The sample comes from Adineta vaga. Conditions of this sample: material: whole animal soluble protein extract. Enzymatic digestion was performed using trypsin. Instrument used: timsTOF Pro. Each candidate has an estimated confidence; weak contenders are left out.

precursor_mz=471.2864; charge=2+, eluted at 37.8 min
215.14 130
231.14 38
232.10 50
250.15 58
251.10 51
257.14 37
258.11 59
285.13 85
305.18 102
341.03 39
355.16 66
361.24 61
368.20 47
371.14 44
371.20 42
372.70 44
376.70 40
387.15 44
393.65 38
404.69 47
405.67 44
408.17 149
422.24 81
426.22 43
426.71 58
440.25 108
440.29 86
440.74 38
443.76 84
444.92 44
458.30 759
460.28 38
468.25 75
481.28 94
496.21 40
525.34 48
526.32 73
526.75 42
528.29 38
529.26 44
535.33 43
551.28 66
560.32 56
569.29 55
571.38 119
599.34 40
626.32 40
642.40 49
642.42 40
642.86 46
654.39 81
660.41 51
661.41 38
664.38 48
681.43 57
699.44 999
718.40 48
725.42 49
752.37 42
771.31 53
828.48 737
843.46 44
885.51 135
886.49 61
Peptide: IEGALPTIK
Estimated confidence: 0.99
Modifications: none
Calculated monoisotopic mass: 940.5593 Da
Explained intensity: 51%
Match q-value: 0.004
Residues whose order the peaks leave open: T7-K9
Labelled peaks:
m/z 699.44: y7
m/z 458.30: y4
m/z 828.48: y8
m/z 215.14: a2
m/z 571.38: y5
m/z 440.29: y4-H2O
m/z 361.24: y3
m/z 258.11: internal-EGA
m/z 681.43: y7-H2O
m/z 371.20: b4
m/z 642.42: y6